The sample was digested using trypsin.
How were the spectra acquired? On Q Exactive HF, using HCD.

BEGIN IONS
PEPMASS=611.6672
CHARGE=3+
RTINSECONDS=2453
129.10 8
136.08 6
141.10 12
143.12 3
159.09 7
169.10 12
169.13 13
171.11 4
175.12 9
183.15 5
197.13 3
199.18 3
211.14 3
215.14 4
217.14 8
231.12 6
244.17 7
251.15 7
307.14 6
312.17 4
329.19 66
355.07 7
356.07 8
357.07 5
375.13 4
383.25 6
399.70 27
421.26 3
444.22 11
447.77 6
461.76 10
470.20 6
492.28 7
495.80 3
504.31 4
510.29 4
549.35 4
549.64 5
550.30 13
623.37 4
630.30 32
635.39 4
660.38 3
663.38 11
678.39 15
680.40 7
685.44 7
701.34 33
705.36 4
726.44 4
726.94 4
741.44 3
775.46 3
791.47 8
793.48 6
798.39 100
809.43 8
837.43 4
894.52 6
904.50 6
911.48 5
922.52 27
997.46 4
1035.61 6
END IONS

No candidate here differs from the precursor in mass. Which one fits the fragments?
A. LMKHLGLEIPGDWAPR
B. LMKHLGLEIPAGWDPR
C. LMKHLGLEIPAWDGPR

The answer is C. Matched b and y fragment ions: 12 for A, 13 for B and 15 for C.

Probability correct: 0.99
Peak identities: 141.10 PA-CO internal, 143.12 LG-CO internal, 159.09 W immonium, 169.10 PA internal, 171.11 LG internal, 175.12 y(1), 183.15 IP-CO internal, 211.14 IP internal, 217.14 a(2), 251.15 HL internal, 307.14 y(5)-NH3++, 312.17 y(3)-NH3, 329.19 y(3), 399.70 y(7)++, 421.26 HLGL internal, 444.22 y(4), 461.76 b(8)++, 470.20 PAWD internal, 492.28 b(4)-H2O, 510.29 b(4), 623.37 b(5), 630.30 y(5), 680.40 b(6), 701.34 y(6), 775.46 b(7)-H2O, 793.48 b(7), 798.39 y(7), 894.52 a(8), 904.50 b(8)-H2O, 911.48 y(8), 922.52 b(8), 1035.61 b(9)